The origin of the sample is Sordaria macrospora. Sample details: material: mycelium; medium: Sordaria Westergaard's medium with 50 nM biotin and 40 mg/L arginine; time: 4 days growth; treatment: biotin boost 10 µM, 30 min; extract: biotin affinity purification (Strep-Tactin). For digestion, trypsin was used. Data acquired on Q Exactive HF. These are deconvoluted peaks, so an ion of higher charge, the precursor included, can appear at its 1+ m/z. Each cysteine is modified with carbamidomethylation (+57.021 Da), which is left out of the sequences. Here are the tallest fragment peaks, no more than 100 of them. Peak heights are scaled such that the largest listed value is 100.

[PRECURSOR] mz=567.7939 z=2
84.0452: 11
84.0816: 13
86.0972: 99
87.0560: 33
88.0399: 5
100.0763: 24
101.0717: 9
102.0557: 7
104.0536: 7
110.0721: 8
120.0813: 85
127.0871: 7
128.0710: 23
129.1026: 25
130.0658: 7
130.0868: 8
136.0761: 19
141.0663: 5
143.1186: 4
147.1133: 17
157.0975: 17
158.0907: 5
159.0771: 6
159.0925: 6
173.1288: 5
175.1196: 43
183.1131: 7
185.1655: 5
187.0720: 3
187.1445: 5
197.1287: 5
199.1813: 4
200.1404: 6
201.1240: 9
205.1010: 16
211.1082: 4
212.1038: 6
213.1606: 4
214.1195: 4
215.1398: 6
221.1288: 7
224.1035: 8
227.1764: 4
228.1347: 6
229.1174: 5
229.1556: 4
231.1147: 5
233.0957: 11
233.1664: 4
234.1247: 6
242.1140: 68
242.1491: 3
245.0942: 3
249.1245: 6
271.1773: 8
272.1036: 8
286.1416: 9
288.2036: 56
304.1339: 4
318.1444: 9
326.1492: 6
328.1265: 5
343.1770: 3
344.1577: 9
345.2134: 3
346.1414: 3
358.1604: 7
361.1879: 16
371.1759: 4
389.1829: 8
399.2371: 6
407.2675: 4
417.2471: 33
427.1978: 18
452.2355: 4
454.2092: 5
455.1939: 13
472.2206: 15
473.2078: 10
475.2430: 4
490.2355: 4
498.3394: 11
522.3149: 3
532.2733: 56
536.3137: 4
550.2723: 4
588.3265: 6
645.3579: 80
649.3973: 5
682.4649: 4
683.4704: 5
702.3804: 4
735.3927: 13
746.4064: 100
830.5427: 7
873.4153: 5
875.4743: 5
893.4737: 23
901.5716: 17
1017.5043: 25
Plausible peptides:
1. [Formyl]-VNFTIDEIR - 90%
Molecular formula: C50H79N13O17
Calculated monoisotopic mass: 1133.5717 Da
Precursor error: +1.4 ppm
Cleavages seen: 8 of 8
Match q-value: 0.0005
Protein: Elongation factor 2 (SMACR_00852, A0A8S9A7J5)
Residues: 2-10
Species: Sordaria macrospora
Order taken from the database: none
Annotated peaks: {"175.1196": "y1+", "288.2036": "y2+", "417.2471": "y3+", "532.2733": "y4+", "645.3579": "y5+", "746.4064": "y6+", "893.4737": "y7+", "128.0710": "b1+", "242.1140": "b2+", "389.1829": "b3+", "490.2355": "b4+", "158.0907": "y1-NH3+", "271.1773": "y2-NH3+", "399.2371": "y3-H2O+", "224.1035": "b2-H2O+", "371.1759": "b3-H2O+", "472.2206": "b4-H2O+", "473.2078": "b4-NH3+", "100.0763": "a1+", "214.1195": "a2+", "361.1879": "a3+", "187.1445": "int(TI-CO)", "197.1287": "int(TI-H2O)", "201.1240": "int(ID-CO)", "215.1398": "int(TI)", "221.1288": "int(FT-CO)", "229.1174": "int(ID)", "231.1147": "int(FT-H2O)", "249.1245": "int(FT)", "358.1604": "int(IDE)", "84.0452": "Imm-E-H2O", "86.0972": "Imm-L/I", "87.0560": "Imm-N", "88.0399": "Imm-D", "102.0557": "Imm-E", "120.0813": "Imm-F"}